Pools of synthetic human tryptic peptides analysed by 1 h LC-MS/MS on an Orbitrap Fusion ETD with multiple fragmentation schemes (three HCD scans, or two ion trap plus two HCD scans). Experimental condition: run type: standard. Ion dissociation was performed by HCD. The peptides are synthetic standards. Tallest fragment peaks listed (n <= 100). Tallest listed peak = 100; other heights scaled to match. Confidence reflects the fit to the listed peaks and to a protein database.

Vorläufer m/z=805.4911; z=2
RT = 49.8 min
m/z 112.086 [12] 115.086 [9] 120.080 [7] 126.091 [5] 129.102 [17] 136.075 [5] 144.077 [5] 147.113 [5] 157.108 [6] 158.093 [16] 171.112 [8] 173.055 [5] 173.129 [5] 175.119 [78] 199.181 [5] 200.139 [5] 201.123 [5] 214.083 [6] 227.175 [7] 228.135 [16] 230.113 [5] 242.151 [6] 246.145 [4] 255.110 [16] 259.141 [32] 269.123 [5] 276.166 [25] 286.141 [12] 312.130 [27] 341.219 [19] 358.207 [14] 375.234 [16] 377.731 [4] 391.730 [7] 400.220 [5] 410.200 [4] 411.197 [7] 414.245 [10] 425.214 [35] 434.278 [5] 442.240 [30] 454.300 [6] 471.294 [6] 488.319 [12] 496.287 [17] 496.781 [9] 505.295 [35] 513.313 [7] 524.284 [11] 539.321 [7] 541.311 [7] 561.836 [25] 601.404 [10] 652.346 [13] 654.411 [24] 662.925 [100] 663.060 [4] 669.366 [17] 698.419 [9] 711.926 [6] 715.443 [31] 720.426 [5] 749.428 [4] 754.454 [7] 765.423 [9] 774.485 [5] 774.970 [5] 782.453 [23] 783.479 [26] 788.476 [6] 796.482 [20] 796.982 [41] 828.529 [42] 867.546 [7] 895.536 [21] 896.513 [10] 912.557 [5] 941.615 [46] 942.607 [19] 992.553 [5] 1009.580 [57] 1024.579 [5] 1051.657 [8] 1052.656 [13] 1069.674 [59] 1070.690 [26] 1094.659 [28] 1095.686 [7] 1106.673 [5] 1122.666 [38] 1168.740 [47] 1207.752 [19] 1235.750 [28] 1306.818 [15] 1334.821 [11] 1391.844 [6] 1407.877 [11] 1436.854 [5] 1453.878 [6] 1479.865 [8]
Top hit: LGDRVQLLNLLVTR
Match probability: 99%
Modified residues: none
Formula: C71H128N22O20
Calculated monoisotopic mass: 1608.9675 Da
Error: +0.1 ppm
Matched intensity: 79%
Backbone bonds with an ion: 12 of 13
Neutral mass: 1608.968 Da
Order taken from the database: L1-G2
Fragment matches:
662.925 → y11++
175.119 → y1+
1069.674 → y9+
1009.580 → b9+
1168.740 → y10+
941.615 → y8+
828.529 → y7+
796.982 → precursor-NH3++
1122.666 → b10+
505.295 → b9++
425.214 → b4-NH3+
259.141 → y2-NH3+
715.443 → y6+
442.240 → b4+
1235.750 → b11+
561.836 → b10++
276.166 → y2+
654.411 → y11-NH3++
782.453 → b7+
895.536 → b8+
796.482 → precursor-H2O++
1207.752 → a11+
341.219 → internal VQL
496.287 → b9-H2O++
669.366 → b6+
228.135 → internal VQ
158.093 → y1-NH3+
375.234 → y3+
1306.818 → a12+
358.207 → y3-NH3+
1052.656 → y9-NH3+
652.346 → b6-NH3+
488.319 → y4+
112.086 → imm. R-NH3
286.141 → b3+
524.284 → b5-NH3+
1334.821 → b12+
601.404 → y5+
414.245 → a4+
496.781 → b9-NH3++
698.419 → y6-NH3+
765.423 → b7-NH3+
1051.657 → y9-H2O+
1479.865 → y13-NH3+
171.112 → b2+
227.175 → internal LL
513.313 → a5+
867.546 → a8+
754.454 → a7+
541.311 → b5+
391.730 → b7++
711.926 → y12-NH3++
242.151 → internal QL
454.300 → internal VQLL
157.108 → y1-H2O+
471.294 → y4-NH3+
201.123 → internal VT
199.181 → internal LL-CO
992.553 → b9-NH3+
200.139 → internal VQ-CO
173.129 → internal VT-CO
173.055 → internal GD